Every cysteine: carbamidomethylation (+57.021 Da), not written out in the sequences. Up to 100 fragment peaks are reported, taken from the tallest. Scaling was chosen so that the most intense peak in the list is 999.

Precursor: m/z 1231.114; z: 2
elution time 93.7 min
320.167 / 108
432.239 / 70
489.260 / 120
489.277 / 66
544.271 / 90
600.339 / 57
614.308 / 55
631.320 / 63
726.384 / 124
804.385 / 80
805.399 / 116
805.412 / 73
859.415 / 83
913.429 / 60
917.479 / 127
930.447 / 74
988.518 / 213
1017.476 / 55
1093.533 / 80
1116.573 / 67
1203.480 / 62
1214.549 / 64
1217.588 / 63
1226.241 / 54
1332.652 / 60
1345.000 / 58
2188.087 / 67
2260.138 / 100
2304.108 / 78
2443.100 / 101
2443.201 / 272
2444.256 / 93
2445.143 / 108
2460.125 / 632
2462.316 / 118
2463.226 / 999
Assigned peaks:
y9: 988.52
y8: 917.48
b8-H2O: 726.38
y5: 489.26
y23: 2260.14
b6: 544.27
b9: 859.42
y7: 804.39
b10: 930.45
y4: 432.24
y10: 1116.57
b13: 1217.59
b10-NH3: 913.43
y12-NH3 2+: 614.31
b11: 1017.48
Candidates:
#1 SNASLASLDASLSGAQALWEGIDGK (prob. 0.99)
Modified residues: none; Matched intensity: 29%; Bonds covered: 12 of 24; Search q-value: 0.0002; Observed mass: 2460.213 Da; Order not shown by the fragments: S1-N2, A3-A6, S7-D9, L12-S13, G14-A15, W19-E20, I22-K25

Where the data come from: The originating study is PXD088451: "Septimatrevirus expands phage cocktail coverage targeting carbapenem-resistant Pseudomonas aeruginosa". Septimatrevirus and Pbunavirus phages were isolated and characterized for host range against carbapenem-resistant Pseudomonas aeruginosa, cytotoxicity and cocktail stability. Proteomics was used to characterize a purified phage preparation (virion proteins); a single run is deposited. Digested with trypsin. Data were collected on timsTOF HT.